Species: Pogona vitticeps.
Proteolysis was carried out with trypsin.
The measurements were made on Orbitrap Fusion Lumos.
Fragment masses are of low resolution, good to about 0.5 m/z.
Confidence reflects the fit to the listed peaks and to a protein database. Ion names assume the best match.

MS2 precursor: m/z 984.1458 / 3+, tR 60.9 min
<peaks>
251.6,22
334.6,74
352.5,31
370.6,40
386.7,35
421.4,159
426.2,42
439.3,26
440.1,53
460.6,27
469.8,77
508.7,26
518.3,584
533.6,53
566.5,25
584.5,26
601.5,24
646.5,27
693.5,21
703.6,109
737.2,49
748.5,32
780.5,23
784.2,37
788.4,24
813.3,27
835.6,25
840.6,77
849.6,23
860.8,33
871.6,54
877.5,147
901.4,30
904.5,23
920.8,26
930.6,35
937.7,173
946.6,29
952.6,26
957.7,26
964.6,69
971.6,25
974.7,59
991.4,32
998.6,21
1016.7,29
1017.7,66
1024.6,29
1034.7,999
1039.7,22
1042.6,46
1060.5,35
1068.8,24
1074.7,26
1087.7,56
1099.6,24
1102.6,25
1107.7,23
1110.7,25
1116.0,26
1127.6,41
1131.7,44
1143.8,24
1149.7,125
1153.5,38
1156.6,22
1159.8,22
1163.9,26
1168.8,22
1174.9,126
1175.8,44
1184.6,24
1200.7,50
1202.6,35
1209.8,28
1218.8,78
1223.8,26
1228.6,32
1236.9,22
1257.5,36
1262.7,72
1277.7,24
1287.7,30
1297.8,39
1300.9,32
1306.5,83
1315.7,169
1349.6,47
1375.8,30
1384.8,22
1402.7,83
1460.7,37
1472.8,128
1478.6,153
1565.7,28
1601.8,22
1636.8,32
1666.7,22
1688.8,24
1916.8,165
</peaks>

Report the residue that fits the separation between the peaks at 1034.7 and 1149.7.
The spacing of 115.0 matches aspartate (D), whose residue mass is 115.0.

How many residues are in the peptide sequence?
Peptide length = 27 residues.

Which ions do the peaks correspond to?
y6 (646.5) | y7 (703.6) | y8 (840.6) | y9 (937.7) | y10 (1034.7) | y11 (1149.7) | y12 (1262.7) | y13 (1375.8) | y14 (1472.8) | y14++ (737.2) | y15 (1601.8) | y23++ (1218.8) | b9 (971.6) | b10 (1042.6) | b11 (1202.6) | b12 (1349.6) | b13 (1478.6) | b14++ (788.4) | b15 (1688.8) | b17 (1916.8) | y10-H2O (1016.7) | y11-H2O (1131.7) | b10-H2O (1024.6) | b11-H2O (1184.6) | y22++ or a11 (1174.9)

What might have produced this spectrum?
YSTYSPSGKAC(+57.02)FEPLLDPPHGIFGPGR (0.99)

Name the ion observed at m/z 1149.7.
The m/z 1149.7 peak is y11, meaning the last 11 residues (DPPHGIFGPGR), charge 1+.

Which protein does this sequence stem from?
Heat shock protein beta-7-like (LOC110089830, A0A6J0V9B7), residues 16 to 42.

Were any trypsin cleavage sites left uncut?
Missed sites: 1, after K9.